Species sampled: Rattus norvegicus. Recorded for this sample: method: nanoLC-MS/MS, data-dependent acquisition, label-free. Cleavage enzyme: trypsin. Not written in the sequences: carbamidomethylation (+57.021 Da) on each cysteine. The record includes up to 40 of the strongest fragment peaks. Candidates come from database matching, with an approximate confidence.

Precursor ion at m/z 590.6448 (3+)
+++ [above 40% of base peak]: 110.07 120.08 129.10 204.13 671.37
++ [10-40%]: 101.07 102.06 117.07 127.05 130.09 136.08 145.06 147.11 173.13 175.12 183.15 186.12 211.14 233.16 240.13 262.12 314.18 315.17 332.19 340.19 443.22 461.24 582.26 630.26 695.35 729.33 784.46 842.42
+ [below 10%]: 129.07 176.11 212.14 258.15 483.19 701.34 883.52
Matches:
  GSIFNSGSHVLPLEQGK [0.99]
Formula: C78H124N22O25
Monoisotopic mass: 1768.9108 Da
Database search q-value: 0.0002
Neutral mass: 1768.913 Da
Labelled peaks: 147.11 [y1 +K] | 204.13 [y2 +G] | 332.19 [y3 +Q] | 461.24 [y4 +E] | 671.37 [y6 +PL] | 784.46 [y7 +L] | 883.52 [y8 +V] | 145.06 [b2 +GS] | 258.15 [b3 +I] | 129.10 [y1-H2O] | 130.09 [y1-NH3] | 186.12 [y2-H2O] | 314.18 [y3-H2O] | 315.17 [y3-NH3] | 443.22 [y4-H2O] | 127.05 [b2-H2O] | 240.13 [b3-H2O] | 117.07 [a2] | 183.15 [int LP-CO] | 211.14 [int LP] | 262.12 [int FN] | 340.19 [int PLE] | 101.07 [imm Q] | 102.06 [imm E] | 110.07 [imm H] | 120.08 [imm F]